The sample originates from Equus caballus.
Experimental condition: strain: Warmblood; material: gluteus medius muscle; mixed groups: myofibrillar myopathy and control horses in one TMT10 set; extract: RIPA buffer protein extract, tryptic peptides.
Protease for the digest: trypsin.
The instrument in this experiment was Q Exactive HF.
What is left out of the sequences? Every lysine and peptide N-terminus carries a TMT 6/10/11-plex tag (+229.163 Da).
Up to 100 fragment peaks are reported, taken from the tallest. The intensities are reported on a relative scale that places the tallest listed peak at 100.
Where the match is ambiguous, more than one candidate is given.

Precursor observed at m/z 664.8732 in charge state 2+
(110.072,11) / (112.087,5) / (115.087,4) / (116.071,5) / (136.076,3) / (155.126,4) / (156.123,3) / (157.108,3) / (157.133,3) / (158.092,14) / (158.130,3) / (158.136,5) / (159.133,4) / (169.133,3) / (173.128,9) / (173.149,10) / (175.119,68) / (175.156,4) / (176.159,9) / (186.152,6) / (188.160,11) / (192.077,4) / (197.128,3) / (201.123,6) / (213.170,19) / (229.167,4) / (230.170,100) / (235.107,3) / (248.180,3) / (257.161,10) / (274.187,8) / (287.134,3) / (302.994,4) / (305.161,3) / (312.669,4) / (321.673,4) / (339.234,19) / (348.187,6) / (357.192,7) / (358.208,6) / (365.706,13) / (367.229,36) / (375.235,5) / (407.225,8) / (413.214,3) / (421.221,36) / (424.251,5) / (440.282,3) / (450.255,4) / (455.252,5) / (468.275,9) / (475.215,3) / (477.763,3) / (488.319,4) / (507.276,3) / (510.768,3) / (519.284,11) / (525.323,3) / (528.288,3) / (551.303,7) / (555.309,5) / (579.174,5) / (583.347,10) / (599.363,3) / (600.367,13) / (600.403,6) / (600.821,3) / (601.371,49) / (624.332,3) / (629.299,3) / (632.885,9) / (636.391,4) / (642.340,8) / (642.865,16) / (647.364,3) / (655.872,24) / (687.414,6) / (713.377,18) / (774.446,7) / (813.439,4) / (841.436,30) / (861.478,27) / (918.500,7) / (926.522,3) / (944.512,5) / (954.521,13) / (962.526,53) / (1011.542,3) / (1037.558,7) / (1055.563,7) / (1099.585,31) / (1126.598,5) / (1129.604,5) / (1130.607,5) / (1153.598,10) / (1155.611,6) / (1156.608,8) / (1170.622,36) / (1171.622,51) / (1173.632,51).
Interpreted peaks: 175.12 is y1 +R, 274.19 is y2 +V, 375.24 is y3 +T, 488.32 is y4 +L, 687.41 is y6 +AQ, 774.45 is y7 +S, 861.48 is y8 +S, 962.53 is y9 +T, 367.23 is b1 +H, 468.28 is b2 +T, 555.31 is b3 +S, 642.34 is b4 +S, 713.38 is b5 +A, 357.19 is b5²⁺, 841.44 is b6 +Q, 421.22 is b6²⁺, 954.52 is b7 +L, 477.76 is b7²⁺, 1055.56 is b8 +T, 528.29 is b8²⁺, 157.11 is y1-H2O, 158.09 is y1-NH3, 257.16 is y2-NH3, 358.21 is y3-NH3, 944.51 is y9-H2O, 624.33 is b4-H2O, 348.19 is b5-H2O²⁺, 1037.56 is b8-H2O, 519.28 is b8-H2O²⁺, 339.23 is a1, 440.28 is a2, 813.44 is a6, 926.52 is a7, 655.87 is p-H2O²⁺, 173.13 is int. TV-CO, 201.12 is int. TV, 287.13 is int. SAQ, 110.07 is immonium H, 112.09 is immonium R-NH3, 230.17 is whole tag
Best match: HTSSAQLTVR, probability 99%
Chemical formula: C53[13C]4H98N17[15N]O18; Precursor mass error: -7.0 ppm; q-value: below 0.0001; Protein's organism: Equus caballus; Measured neutral mass: 1327.732 Da